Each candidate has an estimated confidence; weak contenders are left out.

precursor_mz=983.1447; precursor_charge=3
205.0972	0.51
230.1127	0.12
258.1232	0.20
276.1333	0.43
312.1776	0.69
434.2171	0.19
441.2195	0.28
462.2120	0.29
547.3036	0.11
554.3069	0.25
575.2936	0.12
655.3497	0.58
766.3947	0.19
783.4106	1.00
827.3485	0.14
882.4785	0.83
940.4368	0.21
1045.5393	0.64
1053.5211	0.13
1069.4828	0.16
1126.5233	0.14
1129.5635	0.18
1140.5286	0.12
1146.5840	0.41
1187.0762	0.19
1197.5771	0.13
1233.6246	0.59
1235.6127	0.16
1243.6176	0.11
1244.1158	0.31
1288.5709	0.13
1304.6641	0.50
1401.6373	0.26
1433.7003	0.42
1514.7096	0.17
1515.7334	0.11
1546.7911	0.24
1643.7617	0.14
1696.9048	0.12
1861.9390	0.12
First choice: GFAWLDTGTHDSLLEASTYVQTIEHR, probability 0.99
Calculated mass: 2946.4148 Da; Precursor error: -0.9 ppm; Share of listed intensity explained: 89%; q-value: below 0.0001; Measured neutral mass: 2946.412 Da; Residues the ladder does not order: G1-F2, T7-H10, D11-S12, H25-R26
Annotation:
205.0972	0.51 [b2]
230.1127	0.12 [int(QT)]
258.1232	0.20 [b3-H2O]
276.1333	0.43 [b3]
312.1776	0.69 [y2]
434.2171	0.19 [a4]
441.2195	0.28 [y3]
462.2120	0.29 [b4]
547.3036	0.11 [a5]
554.3069	0.25 [y4]
575.2936	0.12 [b5]
655.3497	0.58 [y5]
766.3947	0.19 [y6-NH3]
783.4106	1.00 [y6]
827.3485	0.14 [unknown]
882.4785	0.83 [y7]
940.4368	0.21 [unknown]
1045.5393	0.64 [y8]
1053.5211	0.13 [unknown]
1069.4828	0.16 [unknown]
1126.5233	0.14 [unknown]
1129.5635	0.18 [y20++]
1140.5286	0.12 [unknown]
1146.5840	0.41 [y9]
1187.0762	0.19 [y21++]
1197.5771	0.13 [b22++]
1233.6246	0.59 [y10]
1235.6127	0.16 [unknown]
1243.6176	0.11 [y22++]
1244.1158	0.31 [y22++ 13C]
1288.5709	0.13 [b12]
1304.6641	0.50 [y11]
1401.6373	0.26 [b13]
1433.7003	0.42 [y12]
1514.7096	0.17 [b14]
1515.7334	0.11 [unknown]
1546.7911	0.24 [y13]
1643.7617	0.14 [b15]
1696.9048	0.12 [unknown]
1861.9390	0.12 [y16]

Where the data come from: The protease here was trypsin. Instrument for these spectra: Q Exactive.